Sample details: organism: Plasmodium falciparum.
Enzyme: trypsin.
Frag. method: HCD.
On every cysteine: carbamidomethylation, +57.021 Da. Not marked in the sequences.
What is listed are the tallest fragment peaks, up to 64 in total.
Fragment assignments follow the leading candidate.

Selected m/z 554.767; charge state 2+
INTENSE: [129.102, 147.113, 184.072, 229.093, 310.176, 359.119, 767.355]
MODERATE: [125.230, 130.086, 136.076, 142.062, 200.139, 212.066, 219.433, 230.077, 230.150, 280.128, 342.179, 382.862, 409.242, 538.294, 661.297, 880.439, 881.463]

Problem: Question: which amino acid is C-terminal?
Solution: Residue: lysine (K).

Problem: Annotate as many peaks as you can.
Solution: y1 +K = 147.113 | y2 +Y = 310.176 | y3 +V = 409.242 | y6 +NDE = 767.355 | y7 +I = 880.439 | b2 +NN = 229.093 | b3 +I = 342.179 | y1-H2O = 129.102 | y1-NH3 = 130.086 | b2-NH3 = 212.066 | internal-ND = 230.077 | internal-NDE = 359.119 | immonium Y = 136.076

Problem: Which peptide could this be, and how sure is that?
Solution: NNINDEVYK [confident, 99%]

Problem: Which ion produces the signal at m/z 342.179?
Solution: The peak at m/z 342.179 is b3: the first 3 residues (NNI), charge 1+.

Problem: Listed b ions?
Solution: b2 and b3.

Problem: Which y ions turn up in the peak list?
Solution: y1, y2, y3, y6 and y7.